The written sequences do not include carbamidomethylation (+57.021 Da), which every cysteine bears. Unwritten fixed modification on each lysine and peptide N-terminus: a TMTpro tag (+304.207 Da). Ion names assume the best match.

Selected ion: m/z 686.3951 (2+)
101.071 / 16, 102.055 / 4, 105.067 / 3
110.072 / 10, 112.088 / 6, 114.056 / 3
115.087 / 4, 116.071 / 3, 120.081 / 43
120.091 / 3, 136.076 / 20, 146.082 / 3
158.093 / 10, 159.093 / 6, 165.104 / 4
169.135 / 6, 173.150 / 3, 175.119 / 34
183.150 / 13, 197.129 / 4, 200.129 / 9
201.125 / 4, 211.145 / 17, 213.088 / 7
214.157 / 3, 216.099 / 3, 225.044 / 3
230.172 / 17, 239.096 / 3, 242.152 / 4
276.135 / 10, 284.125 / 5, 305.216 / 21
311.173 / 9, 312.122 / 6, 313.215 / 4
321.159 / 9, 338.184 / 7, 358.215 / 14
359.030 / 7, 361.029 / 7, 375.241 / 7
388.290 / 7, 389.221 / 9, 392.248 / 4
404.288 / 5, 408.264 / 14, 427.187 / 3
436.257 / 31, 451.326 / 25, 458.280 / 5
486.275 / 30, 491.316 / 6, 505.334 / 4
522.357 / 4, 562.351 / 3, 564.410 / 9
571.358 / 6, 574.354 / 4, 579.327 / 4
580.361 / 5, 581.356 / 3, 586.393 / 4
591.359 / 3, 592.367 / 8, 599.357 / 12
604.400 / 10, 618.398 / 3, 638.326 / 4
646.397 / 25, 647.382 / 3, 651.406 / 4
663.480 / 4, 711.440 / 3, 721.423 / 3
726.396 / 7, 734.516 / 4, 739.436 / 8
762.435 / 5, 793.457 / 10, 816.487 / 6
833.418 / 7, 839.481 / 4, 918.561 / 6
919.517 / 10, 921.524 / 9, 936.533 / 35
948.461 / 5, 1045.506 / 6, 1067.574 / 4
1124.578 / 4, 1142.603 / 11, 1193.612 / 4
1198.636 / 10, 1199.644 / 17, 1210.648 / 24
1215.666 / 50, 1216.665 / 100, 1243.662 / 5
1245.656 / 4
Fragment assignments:
m/z 120.081: imm. F
m/z 936.533: y7
m/z 175.119: y1
m/z 436.257: b1
m/z 486.275: internal PLFQ
m/z 646.397: b3
m/z 305.216: intact tag
m/z 136.076: imm. Y
m/z 101.071: imm. Q
m/z 358.215: internal PLF
m/z 408.264: a1
m/z 599.357: internal PLFQI
m/z 793.457: b4
m/z 158.093: y1-NH3
m/z 921.524: b5
m/z 321.159: y2-NH3
m/z 389.221: internal LFQ
m/z 338.184: y2
m/z 726.396: y5
m/z 112.088: imm. R-NH3
m/z 839.481: y6
m/z 579.327: y4
m/z 618.398: a3
Match: MPLFQIYR 0.99
Chemical formula: C59[13C]7H103N13[15N]2O14S | Calculated mass: 1370.7705 Da | Error: +3.7 ppm | Bond coverage: 7 of 7 | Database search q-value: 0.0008 | Source protein: Protein DOP1B (Dop1b, Q3UHQ6) | Taxon: Mus musculus | Order taken from the database: none

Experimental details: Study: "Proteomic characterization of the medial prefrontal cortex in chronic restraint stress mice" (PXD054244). The sample was obtained from Mus musculus. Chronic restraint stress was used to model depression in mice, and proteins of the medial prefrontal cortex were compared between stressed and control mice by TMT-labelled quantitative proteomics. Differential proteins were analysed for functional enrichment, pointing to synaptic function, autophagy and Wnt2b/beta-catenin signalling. The sample: material: medial prefrontal cortex. The peptides come from proteins digested with trypsin. These spectra were measured on Orbitrap Fusion Lumos.